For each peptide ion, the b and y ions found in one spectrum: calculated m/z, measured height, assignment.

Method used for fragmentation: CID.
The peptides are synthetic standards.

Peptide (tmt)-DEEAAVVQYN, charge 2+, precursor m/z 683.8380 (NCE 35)
x=296.124 y=1666 (y2+)
x=345.197 y=1666 (b1+)
x=424.183 y=2222 (y3+)
x=523.251 y=3333 (y4+)
x=603.282 y=555 (b3+)
x=622.320 y=1111 (y5+)
x=674.319 y=1666 (b4+)
x=745.357 y=1666 (b5+)
x=764.394 y=555 (y7+)
x=844.425 y=10000 (b6+)
x=943.493 y=5557 (b7+)
x=1071.552 y=3889 (b8+)

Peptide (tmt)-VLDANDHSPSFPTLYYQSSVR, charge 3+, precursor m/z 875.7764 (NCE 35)
x=329.239 y=513 (b1+)
x=442.323 y=513 (b2+)
x=448.251 y=385 (y4+)
x=497.761 y=3845 (b7++)
x=508.264 y=256 (y8++)
x=541.277 y=10000 (b8++)
x=557.350 y=4744 (b3+)
x=558.788 y=1282 (y9++)
x=576.310 y=769 (y5+)
x=589.804 y=513 (b9++)
x=607.314 y=1025 (y10++)
x=628.387 y=641 (b4+)
x=633.320 y=1666 (b10++)
x=680.848 y=769 (y11++)
x=706.854 y=1666 (b11++)
x=724.364 y=385 (y12++)
x=739.373 y=2179 (y6+)
x=742.430 y=1025 (b5+)
x=755.380 y=513 (b12++)
x=772.891 y=1410 (y13++)
x=805.904 y=641 (b13++)
x=816.407 y=1666 (y14++)
x=857.457 y=6665 (b6+)
x=862.446 y=769 (b14++)
x=884.936 y=385 (y15++)
x=902.437 y=2563 (y7+)
x=943.978 y=1410 (b15++)
x=994.516 y=2307 (b7+)
x=999.471 y=256 (y17++)
x=1015.521 y=897 (y8+)
x=1025.510 y=1410 (b16++)
x=1034.990 y=2949 (y18++)
x=1081.548 y=2949 (b8+)
x=1089.539 y=513 (b17++)
x=1092.503 y=641 (y19++)
x=1116.568 y=1282 (y9+)
x=1133.055 y=256 (b18++)
x=1149.045 y=128 (y20++)
x=1176.571 y=256 (b19++)
x=1178.600 y=128 (b9+)
x=1213.621 y=9360 (y10+)
x=1226.105 y=641 (b20++)
x=1265.632 y=256 (b10+)
x=1360.690 y=1025 (y11+)
x=1412.701 y=256 (b11+)
x=1447.722 y=513 (y12+)
x=1544.774 y=5127 (y13+)
x=1631.806 y=513 (y14+)

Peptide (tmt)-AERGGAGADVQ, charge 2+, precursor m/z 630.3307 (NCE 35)
x=430.250 y=200 (b2+)
x=507.762 y=10000 (b9++)
x=557.296 y=1100 (b10++)
x=586.351 y=200 (b3+)
x=1014.517 y=200 (b9+)
x=1113.585 y=200 (b10+)

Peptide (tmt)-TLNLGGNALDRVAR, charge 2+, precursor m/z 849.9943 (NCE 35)
x=331.218 y=345 (b1+)
x=345.224 y=2241 (y3+)
x=444.302 y=345 (b2+)
x=501.326 y=5688 (y4+)
x=558.345 y=1035 (b3+)
x=616.353 y=172 (y5+)
x=671.429 y=1035 (b4+)
x=677.886 y=172 (b11++)
x=684.889 y=345 (y13++)
x=727.420 y=517 (b12++)
x=728.450 y=1035 (b5+)
x=729.437 y=345 (y6+)
x=762.938 y=4312 (b13++)
x=785.472 y=517 (b6+)
x=800.474 y=690 (y7+)
x=899.515 y=690 (b7+)
x=970.552 y=517 (b8+)
x=971.538 y=517 (y9+)
x=1028.560 y=345 (y10+)
x=1083.636 y=690 (b9+)
x=1141.644 y=172 (y11+)
x=1198.663 y=10000 (b10+)
x=1255.687 y=172 (y12+)
x=1354.764 y=172 (b11+)
x=1453.832 y=345 (b12+)
x=1524.870 y=1724 (b13+)